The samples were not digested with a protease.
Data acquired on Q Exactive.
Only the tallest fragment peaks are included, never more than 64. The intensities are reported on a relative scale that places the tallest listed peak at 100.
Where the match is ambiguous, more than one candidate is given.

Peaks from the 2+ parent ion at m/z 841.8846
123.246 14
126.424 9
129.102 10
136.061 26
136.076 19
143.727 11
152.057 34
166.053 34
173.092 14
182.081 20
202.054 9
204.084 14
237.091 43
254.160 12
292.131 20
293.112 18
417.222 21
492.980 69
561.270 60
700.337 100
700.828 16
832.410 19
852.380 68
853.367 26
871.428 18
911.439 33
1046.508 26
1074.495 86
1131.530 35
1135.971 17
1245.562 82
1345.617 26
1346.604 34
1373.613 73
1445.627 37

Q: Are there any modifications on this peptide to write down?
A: No, none.

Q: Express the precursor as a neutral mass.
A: The m/z less the proton mass (1.00728), all multiplied by 2, is 1681.755 Da.

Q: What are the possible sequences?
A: RPYPGEPNYGNQQY (99%)

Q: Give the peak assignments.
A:
  182.081 y1
  254.160 b2
  417.222 b3
  700.337 b6
  911.439 b8
  1074.495 b9
  1131.530 b10
  1245.562 b11
  1373.613 b12
  292.131 y2-H2O
  293.112 y2-NH3
  1046.508 a9
  1345.617 a12
  136.076 immonium Y

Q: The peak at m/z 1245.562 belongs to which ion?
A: Identity of m/z 1245.562: b11 - the first 11 residues (RPYPGEPNYGN), charge 1+.

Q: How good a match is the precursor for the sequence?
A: m/z (calc) = 841.8815; error = +3.7 ppm.

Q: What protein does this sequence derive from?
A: Zinc finger MIZ domain-containing protein 1 (ZMIZ1, Q9ULJ6), residues 405 to 418.